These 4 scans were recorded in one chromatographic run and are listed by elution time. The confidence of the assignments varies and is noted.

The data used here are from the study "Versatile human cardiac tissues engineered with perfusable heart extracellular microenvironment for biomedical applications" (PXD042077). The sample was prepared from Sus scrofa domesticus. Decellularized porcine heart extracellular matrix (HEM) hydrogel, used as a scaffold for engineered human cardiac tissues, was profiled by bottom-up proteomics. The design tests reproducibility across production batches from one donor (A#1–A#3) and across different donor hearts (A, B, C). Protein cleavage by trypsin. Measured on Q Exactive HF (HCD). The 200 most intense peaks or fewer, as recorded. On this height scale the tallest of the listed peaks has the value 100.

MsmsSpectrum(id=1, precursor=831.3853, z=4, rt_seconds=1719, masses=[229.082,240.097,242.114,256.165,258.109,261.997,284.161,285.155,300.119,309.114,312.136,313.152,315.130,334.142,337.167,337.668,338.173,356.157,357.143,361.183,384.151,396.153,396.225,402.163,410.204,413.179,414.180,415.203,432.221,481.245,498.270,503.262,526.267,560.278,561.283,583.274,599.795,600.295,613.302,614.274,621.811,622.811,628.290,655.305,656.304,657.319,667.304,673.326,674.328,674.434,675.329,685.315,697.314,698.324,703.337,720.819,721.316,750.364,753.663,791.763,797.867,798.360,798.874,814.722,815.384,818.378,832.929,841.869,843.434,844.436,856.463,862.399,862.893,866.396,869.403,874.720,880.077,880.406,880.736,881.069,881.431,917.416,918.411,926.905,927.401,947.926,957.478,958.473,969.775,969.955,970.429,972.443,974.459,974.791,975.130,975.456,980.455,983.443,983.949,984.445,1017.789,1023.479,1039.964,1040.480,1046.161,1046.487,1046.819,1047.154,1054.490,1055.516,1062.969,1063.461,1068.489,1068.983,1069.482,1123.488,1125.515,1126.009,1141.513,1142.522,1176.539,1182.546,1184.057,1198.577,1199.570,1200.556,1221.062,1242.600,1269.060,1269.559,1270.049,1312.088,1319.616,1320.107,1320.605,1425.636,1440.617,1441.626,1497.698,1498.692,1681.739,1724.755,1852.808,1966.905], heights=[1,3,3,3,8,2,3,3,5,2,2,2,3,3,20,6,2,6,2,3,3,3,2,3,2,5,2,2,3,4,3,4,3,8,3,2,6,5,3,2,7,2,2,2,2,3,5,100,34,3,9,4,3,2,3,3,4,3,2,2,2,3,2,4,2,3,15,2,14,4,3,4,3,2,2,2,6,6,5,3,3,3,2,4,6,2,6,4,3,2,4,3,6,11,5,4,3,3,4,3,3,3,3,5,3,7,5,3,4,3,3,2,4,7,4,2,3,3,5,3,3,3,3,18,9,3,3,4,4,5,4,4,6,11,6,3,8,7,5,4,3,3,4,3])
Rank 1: GEAGSP[+15.9949]GIP[+15.9949]GPKGEDGKDGSP[+15.9949]GEP[+15.9949]GANGLP[+15.9949]GAAGER
Confidence: likely, 70%
Fragment annotation: 240.097 = b3-H2O | 242.114 = internal P[+15.9949]GA | 258.109 = b3 | 284.161 = internal P[+15.9949]GI | 285.155 = internal NGL | 300.119 = internal P[+15.9949]GE | 313.152 = internal P[+15.9949]GAA | 315.130 = b4 | 337.167 = y7++ | 337.668 = y7++ isotope | 338.173 = y7++ 2nd isotope | 356.157 = internal P[+15.9949]GAN | 357.143 = internal GEP[+15.9949]G | 361.183 = y3 | 384.151 = b5-H2O | 396.225 = internal P[+15.9949]GPK | 402.163 = b5 | 413.179 = internal P[+15.9949]GANG | 414.180 = internal P[+15.9949]GANG isotope | 432.221 = y4 | 503.262 = y5 | 526.267 = internal P[+15.9949]GANGL | 560.278 = y6 | 561.283 = y6 isotope | 599.795 = y13++ | 600.295 = y13++ isotope | 656.304 = y7-NH3 | 657.319 = a8 | 667.304 = b8-H2O | 673.326 = y7 | 674.328 = y7 isotope | 675.329 = y7 2nd isotope | 685.315 = b8 | 798.360 = b9 | 843.434 = y9 | 844.436 = y9 isotope | 880.077 = y28+++ | 880.406 = y28+++ isotope | 880.736 = y28+++ 2nd isotope | 881.069 = y28+++ 3rd isotope | 957.478 = y10 | 958.473 = y10 isotope | 974.459 = y31+++ | 974.791 = y31+++ isotope | 975.130 = y31+++ 2nd isotope | 975.456 = y31+++ 3rd isotope | 1046.161 = y34+++ | 1046.487 = y34+++ isotope | 1046.819 = y34+++ 2nd isotope | 1047.154 = y34+++ 3rd isotope | 1062.969 = b23++ | 1198.577 = y13 | 1269.060 = b28++ | 1269.559 = b28++ isotope | 1319.616 = y28++ | 1320.107 = y28++ isotope | 1320.605 = y28++ 2nd isotope | 1497.698 = y16 | 1498.692 = y16 isotope

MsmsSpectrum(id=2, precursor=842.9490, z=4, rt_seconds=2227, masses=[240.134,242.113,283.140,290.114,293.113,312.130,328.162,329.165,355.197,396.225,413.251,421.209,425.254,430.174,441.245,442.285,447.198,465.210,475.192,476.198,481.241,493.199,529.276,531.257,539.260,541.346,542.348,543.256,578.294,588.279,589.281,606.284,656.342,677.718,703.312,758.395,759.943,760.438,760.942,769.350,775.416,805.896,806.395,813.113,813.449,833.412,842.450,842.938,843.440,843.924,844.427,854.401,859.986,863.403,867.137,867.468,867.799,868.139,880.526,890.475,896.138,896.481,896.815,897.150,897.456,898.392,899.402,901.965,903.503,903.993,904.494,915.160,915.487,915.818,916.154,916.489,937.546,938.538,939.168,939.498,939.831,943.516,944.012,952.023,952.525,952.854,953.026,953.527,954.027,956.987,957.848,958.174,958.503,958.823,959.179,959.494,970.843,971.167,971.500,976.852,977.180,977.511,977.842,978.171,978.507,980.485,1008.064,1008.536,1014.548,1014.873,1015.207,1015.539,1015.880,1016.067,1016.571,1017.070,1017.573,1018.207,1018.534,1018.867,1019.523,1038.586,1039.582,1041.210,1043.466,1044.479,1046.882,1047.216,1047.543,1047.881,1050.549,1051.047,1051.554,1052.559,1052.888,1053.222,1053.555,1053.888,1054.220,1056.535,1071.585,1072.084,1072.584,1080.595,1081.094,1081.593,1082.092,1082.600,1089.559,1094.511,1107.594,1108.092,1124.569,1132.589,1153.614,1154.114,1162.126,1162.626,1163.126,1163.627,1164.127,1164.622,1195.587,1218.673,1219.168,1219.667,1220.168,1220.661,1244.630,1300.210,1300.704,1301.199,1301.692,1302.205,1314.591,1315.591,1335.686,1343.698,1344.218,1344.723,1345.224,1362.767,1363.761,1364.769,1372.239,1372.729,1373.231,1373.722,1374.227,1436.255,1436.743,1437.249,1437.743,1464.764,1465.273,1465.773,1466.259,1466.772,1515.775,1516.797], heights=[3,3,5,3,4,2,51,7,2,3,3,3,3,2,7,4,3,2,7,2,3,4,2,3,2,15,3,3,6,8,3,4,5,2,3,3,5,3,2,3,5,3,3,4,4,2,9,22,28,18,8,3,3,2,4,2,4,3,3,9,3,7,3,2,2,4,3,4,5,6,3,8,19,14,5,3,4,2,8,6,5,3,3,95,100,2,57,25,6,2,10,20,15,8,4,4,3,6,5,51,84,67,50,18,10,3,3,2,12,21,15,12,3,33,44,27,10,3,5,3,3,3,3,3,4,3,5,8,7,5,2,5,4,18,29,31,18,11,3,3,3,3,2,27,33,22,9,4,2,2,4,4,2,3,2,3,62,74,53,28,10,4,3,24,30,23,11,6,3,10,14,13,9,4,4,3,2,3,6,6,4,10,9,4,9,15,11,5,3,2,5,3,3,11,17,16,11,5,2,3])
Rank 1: unknown

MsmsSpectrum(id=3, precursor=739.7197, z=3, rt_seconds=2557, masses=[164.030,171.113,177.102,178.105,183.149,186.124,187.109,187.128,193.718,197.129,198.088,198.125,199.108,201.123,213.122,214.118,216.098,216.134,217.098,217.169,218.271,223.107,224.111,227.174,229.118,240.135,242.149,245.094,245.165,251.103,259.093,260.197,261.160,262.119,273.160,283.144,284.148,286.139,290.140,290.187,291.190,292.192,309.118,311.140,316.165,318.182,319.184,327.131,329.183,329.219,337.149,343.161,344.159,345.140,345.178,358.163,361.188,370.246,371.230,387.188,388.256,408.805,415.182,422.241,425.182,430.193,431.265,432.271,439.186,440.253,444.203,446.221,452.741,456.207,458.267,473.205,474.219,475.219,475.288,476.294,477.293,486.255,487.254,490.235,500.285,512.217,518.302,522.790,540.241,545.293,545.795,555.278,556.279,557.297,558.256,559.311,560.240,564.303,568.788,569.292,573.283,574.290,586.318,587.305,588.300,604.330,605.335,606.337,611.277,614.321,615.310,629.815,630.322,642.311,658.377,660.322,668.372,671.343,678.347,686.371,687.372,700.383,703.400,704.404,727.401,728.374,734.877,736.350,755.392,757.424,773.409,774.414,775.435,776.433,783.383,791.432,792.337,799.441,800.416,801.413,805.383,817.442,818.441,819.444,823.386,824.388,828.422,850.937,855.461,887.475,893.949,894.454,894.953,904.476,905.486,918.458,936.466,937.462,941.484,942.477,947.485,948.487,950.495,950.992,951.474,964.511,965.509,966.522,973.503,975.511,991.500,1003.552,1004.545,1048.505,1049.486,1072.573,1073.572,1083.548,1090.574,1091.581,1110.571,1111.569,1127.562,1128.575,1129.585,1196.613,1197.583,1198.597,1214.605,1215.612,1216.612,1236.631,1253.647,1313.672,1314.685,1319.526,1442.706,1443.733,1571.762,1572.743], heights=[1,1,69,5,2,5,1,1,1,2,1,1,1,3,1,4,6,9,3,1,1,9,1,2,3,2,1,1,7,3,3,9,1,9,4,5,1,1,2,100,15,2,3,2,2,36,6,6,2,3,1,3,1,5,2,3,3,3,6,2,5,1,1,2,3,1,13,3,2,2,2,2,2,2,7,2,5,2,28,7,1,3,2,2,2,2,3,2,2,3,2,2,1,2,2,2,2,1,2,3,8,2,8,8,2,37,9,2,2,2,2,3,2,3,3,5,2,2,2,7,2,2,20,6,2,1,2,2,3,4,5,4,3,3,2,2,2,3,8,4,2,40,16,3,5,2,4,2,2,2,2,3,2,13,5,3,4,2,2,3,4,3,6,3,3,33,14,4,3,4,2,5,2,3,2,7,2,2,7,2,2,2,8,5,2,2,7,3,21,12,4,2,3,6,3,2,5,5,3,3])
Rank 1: [+57.0215]-FLISKEEVSYFNVESQLK
Confidence: likely, 70%
Fragment annotation: 177.102 = a1 | 178.105 = a1 isotope | 186.124 = internal NV-CO | 187.109 = internal VS | 187.128 = internal NV-CO isotope | 198.088 = internal SQ-H2O | 198.125 = internal SK-H2O | 201.123 = internal IS | 214.118 = internal NV | 216.098 = internal SQ | 216.134 = internal SK | 223.107 = internal SY-CO | 224.111 = internal SY-CO isotope | 227.174 = internal LI | 229.118 = internal EV | 242.149 = internal QL | 251.103 = internal SY | 259.093 = internal EE | 260.197 = y2 | 262.119 = internal FN | 283.144 = internal YF-CO | 284.148 = internal YF-CO isotope | 290.187 = a2 | 291.190 = a2 isotope | 292.192 = a2 2nd isotope | 311.140 = internal YF | 318.182 = b2 | 319.184 = b2 isotope | 327.131 = internal ESQ-H2O | 329.183 = internal SQL | 329.219 = internal ISK | 343.161 = internal NVE | 345.140 = internal ESQ | 345.178 = internal SKE | 358.163 = internal EEV | 361.188 = internal FNV | 370.246 = y3-H2O | 371.230 = y3-NH3 | 387.188 = internal KEE | 388.256 = y3 | 425.182 = internal YFN | 430.193 = internal NVES | 431.265 = b3 | 432.271 = b3 isotope | 452.741 = b7++ | 458.267 = y4-NH3 | 474.219 = internal SKEE | 475.219 = internal SKEE isotope | 475.288 = y4 | 476.294 = y4 isotope | 477.293 = y4 2nd isotope | 486.255 = internal KEEV | 487.254 = internal KEEV isotope | 500.285 = b4-H2O | 512.217 = internal SYFN | 518.302 = b4 | 586.318 = y5-H2O | 587.305 = y5-NH3 | 604.330 = y5 | 605.335 = y5 isotope | 606.337 = y5 2nd isotope | 686.371 = y6-NH3 | 687.372 = y6-NH3 isotope | 703.400 = y6 | 704.404 = y6 isotope | 757.424 = b6-H2O | 775.435 = b6 | 776.433 = b6 isotope | 800.416 = y7-NH3 | 801.413 = y7-NH3 isotope | 817.442 = y7 | 818.441 = y7 isotope | 819.444 = y7 2nd isotope | 893.949 = y15++ | 894.454 = y15++ isotope | 894.953 = y15++ 2nd isotope | 904.476 = b7 | 905.486 = b7 isotope | 941.484 = y16-H2O++ | 947.485 = y8-NH3 | 948.487 = y8-NH3 isotope | 950.495 = y16++ | 950.992 = y16++ isotope | 964.511 = y8 | 965.509 = y8 isotope | 1003.552 = b8 | 1072.573 = b9-H2O | 1073.572 = b9-H2O isotope | 1090.574 = b9 | 1091.581 = b9 isotope | 1197.583 = y10-NH3 | 1198.597 = y10-NH3 isotope | 1214.605 = y10 | 1215.612 = y10 isotope | 1216.612 = y10 2nd isotope | 1253.647 = b10 | 1313.672 = y11 | 1314.685 = y11 isotope | 1442.706 = y12 | 1571.762 = y13

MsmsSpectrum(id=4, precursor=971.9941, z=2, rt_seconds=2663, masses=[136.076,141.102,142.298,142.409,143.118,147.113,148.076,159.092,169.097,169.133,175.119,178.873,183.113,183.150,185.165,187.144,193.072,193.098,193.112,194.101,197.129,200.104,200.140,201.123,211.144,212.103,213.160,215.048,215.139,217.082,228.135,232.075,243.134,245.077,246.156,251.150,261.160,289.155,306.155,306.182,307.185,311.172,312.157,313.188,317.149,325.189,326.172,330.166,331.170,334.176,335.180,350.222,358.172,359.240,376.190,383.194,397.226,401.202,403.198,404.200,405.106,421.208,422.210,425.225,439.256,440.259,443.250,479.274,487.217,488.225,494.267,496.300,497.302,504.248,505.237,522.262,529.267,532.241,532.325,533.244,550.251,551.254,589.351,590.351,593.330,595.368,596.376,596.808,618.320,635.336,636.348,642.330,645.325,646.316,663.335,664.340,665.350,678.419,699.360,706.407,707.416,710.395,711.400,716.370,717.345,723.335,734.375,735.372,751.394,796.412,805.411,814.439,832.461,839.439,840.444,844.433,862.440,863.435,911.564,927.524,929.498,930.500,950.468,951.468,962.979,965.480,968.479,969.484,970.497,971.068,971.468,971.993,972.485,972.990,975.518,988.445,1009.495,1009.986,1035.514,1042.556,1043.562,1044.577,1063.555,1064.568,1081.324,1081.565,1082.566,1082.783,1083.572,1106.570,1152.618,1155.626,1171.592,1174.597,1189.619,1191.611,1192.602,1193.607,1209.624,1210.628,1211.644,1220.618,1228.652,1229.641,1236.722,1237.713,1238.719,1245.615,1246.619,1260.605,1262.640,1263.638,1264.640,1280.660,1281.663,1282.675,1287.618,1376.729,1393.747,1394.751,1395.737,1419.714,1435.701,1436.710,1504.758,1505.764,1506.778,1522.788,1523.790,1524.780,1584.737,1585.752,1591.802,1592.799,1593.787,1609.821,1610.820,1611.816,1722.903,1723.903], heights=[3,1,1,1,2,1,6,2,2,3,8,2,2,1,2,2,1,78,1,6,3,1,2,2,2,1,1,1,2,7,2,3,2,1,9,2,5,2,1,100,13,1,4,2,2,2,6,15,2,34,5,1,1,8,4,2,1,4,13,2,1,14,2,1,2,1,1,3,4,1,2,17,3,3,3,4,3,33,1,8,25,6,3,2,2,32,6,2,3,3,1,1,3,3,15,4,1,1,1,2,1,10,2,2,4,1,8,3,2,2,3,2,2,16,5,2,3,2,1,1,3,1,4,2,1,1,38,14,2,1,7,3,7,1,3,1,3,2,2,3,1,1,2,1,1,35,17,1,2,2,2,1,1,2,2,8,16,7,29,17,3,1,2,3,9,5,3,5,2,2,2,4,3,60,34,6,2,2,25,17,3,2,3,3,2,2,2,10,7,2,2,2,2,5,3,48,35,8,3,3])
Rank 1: [+57.0215]-YLSELAQLEEDVHLAR
Confidence: likely, 70%
Fragment annotation: 136.076 = immonium Y | 175.119 = y1 | 183.113 = internal LS-H2O | 193.098 = a1 | 194.101 = a1 isotope | 200.104 = internal AQ | 201.123 = internal LS | 215.139 = internal EL-CO | 217.082 = internal SE | 243.134 = internal EL | 245.077 = internal ED | 246.156 = y2 | 251.150 = internal HL | 306.182 = a2 | 307.185 = a2 isotope | 312.157 = internal LSE-H2O | 313.188 = internal LAQ | 330.166 = internal LSE | 331.170 = internal LSE isotope | 334.176 = b2 | 335.180 = b2 isotope | 359.240 = y3 | 401.202 = internal SELA | 403.198 = b3-H2O | 404.200 = b3-H2O isotope | 421.208 = b3 | 422.210 = b3 isotope | 443.250 = internal LSEL | 479.274 = y4-NH3 | 496.300 = y4 | 497.302 = y4 isotope | 532.241 = b4-H2O | 533.244 = b4-H2O isotope | 550.251 = b4 | 551.254 = b4 isotope | 595.368 = y5 | 596.376 = y5 isotope | 596.808 = y10-NH3++ | 635.336 = a5 | 645.325 = b5-H2O | 663.335 = b5 | 664.340 = b5 isotope | 710.395 = y6 | 711.400 = y6 isotope | 734.375 = b6 | 735.372 = b6 isotope | 796.412 = y14-H2O++ | 805.411 = y14++ | 839.439 = y7 | 840.444 = y7 isotope | 950.468 = y8-H2O | 951.468 = y8-H2O isotope | 968.479 = y8 | 969.484 = y8 isotope | 971.993 = prec++ | 975.518 = b8 | 1063.555 = y9-H2O | 1081.565 = y9 | 1082.566 = y9 isotope | 1083.572 = y9 2nd isotope | 1191.611 = y10-H2O | 1192.602 = y10-NH3 | 1193.607 = y10-NH3 isotope | 1209.624 = y10 | 1210.628 = y10 isotope | 1262.640 = y11-H2O | 1263.638 = y11-NH3 | 1264.640 = y11-NH3 isotope | 1280.660 = y11 | 1281.663 = y11 isotope | 1282.675 = y11 2nd isotope | 1376.729 = y12-NH3 | 1393.747 = y12 | 1394.751 = y12 isotope | 1505.764 = y13-NH3 | 1506.778 = y13-NH3 isotope | 1522.788 = y13 | 1523.790 = y13 isotope | 1591.802 = y14-H2O | 1592.799 = y14-NH3 | 1609.821 = y14 | 1610.820 = y14 isotope | 1611.816 = y14 2nd isotope | 1722.903 = y15 | 1723.903 = y15 isotope